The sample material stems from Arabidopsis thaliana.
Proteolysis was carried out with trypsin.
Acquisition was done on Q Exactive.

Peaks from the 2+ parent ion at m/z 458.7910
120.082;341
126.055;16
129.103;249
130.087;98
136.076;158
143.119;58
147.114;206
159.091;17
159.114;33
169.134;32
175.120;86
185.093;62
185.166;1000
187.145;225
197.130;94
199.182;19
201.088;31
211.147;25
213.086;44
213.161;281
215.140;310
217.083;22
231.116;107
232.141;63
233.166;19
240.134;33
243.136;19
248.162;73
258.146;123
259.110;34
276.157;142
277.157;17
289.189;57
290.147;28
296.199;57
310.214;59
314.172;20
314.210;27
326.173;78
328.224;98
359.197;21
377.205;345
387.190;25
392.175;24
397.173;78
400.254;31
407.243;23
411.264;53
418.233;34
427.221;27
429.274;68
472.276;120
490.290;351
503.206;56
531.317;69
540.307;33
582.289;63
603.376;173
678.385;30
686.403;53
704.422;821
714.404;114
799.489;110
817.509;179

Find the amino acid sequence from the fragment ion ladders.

Precursor (2+) at m/z 458.7910: neutral mass 915.567 Da.

y ladder as read from the C-terminus, with water plus a proton (19.018) as the base:
y1 147.114: +128.096 = K
y2 276.157: +129.043 = E
y3 377.205: +101.048 = T
y4 490.290: +113.085 = L/I
y5 603.376: +113.086 = L/I
y6 704.422: +101.046 = T
y7 817.509: +113.087 = L/I
The whole peptide (MH+) lies 99.07 above the last y ion, matching V

Here is the b series, read from the N-terminus and starting from a proton (1.007):
b2 213.161: +212.154 = a gap that fits L/I + V (order open)
b3 314.210: +101.049 = T

The assignment is VLTILTEK, and calculation gives its mass as 915.564 Da. Telling L from I takes more than these masses.

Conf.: confident, 99%
Peak identities: 129.103 [y(1)-H2O], 130.087 [y(1)-NH3], 147.114 [y(1)], 185.166 [a(2)], 187.145 [internal LT-CO], 197.130 [internal LT-H2O], 213.161 [b(2)], 215.140 [internal LT], 258.146 [y(2)-H2O], 276.157 [y(2)], 296.199 [b(3)-H2O], 310.214 [internal LTI-H2O], 314.210 [b(3)], 328.224 [internal LTI], 359.197 [y(3)-H2O], 377.205 [y(3)], 400.254 [y(7)-H2O++], 429.274 [internal TILT], 472.276 [y(4)-H2O], 490.290 [y(4)], 603.376 [y(5)], 704.422 [y(6)], 799.489 [y(7)-H2O], 817.509 [y(7)]